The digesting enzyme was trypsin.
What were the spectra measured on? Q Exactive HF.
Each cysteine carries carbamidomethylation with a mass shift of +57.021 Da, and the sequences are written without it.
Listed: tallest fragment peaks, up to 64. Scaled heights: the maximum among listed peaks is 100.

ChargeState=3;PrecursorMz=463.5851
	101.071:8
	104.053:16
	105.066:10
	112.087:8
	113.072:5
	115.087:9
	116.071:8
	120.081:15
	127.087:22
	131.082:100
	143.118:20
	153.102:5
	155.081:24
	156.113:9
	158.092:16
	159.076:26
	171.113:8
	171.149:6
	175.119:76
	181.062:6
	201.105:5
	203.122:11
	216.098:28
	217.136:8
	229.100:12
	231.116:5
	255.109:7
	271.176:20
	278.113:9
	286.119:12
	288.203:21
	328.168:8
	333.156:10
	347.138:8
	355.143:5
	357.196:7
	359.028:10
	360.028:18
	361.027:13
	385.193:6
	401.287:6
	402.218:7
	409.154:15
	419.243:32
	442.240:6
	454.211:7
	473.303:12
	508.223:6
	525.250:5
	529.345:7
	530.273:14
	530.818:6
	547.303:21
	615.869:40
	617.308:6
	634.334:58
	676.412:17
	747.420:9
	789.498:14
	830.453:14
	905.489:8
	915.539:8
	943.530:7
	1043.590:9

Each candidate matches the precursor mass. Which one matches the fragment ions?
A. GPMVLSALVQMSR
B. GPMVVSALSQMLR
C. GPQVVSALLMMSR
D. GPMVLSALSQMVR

Chosen: B (GPMVVSALSQMLR). The matched b and y ions number 4 for A, 10 for B, 2 for C and 4 for D.

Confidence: very strong, 99%
Interpreted peaks:
175.119  y1
288.203  y2
419.243  y3
547.303  y4
634.334  y5
747.420  y6
905.489  y8
155.081  b2
286.119  b3
385.193  b4
158.092  y1-NH3
271.176  y2-NH3
402.218  y3-NH3
530.273  y4-NH3
617.308  y5-NH3
127.087  a2
357.196  a4
328.168  internal PMV
347.138  internal SQM
101.071  imm. Q
104.053  imm. M
112.087  imm. R-NH3